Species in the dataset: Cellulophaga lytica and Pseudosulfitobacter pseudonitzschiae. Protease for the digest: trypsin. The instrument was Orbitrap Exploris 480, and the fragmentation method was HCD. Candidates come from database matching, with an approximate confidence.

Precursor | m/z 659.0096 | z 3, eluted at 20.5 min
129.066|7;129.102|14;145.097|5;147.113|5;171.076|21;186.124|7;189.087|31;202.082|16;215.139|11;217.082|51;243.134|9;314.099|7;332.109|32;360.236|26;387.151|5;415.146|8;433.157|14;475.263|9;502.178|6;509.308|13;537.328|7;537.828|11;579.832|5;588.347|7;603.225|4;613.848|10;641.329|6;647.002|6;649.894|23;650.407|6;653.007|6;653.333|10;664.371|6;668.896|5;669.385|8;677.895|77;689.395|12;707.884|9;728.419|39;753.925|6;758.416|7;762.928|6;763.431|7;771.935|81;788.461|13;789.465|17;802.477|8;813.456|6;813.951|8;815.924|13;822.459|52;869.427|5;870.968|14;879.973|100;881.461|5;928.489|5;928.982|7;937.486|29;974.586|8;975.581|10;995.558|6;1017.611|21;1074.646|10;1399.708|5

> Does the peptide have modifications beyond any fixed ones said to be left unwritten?
None to report.

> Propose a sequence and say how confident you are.
  TDDTSTPVRAELTLDGRK, probability 99%

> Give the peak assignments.
147.11  y1
360.24  y3
475.26  y4
588.35  y5
689.40  y6
802.48  y7
579.83  y10 2+
677.90  y12 2+
728.42  y13 2+
771.94  y14 2+
822.46  y15 2+
879.97  y16 2+
937.49  y17 2+
217.08  b2
332.11  b3
433.16  b4
129.10  y1-H2O
668.90  y12-H2O 2+
669.39  y12-NH3 2+
762.93  y14-H2O 2+
813.46  y15-H2O 2+
813.95  y15-NH3 2+
870.97  y16-H2O 2+
928.49  y17-H2O 2+
314.10  b3-H2O
415.15  b4-H2O
502.18  b5-H2O
603.23  b6-H2O
189.09  a2
653.01  parent-H2O 3+
653.33  parent-NH3 3+
215.14  LT internal
243.13  EL internal
763.43  y14-H2O 2+ M+1

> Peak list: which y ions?
y1, y3, y4, y5, y6, y7, y10, y12, y13, y14, y15, y16 and y17.

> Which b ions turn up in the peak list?
b2, b3 and b4.